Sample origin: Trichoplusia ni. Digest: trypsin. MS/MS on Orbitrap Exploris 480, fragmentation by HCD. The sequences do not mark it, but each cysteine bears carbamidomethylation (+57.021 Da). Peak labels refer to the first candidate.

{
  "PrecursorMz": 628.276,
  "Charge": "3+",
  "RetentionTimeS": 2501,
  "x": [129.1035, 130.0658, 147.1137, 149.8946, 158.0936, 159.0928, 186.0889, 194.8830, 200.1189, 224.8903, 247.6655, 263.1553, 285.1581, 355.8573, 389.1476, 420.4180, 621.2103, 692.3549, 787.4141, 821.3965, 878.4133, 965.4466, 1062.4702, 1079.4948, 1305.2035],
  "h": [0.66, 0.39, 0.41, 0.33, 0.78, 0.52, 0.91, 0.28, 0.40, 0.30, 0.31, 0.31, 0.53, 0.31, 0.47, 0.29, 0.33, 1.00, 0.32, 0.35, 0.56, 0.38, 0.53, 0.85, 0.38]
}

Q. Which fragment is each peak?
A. 147.1137: y1 +K | 692.3549: y6 | 821.3965: y7 +E | 878.4133: y8 +G | 965.4466: y9 +S | 1079.4948: y10 +N | 186.0889: b2 +NA | 285.1581: b3 +V | 129.1035: y1-H2O | 1062.4702: y10-NH3 | 158.0936: a2 | 389.1476: int. SDW | 159.0928: imm. W

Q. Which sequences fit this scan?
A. NAVSDWMNSGESEETVK, 99%

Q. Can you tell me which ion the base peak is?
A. m/z 692.3549: y6, the last 6 residues (SEETVK), charge 1+.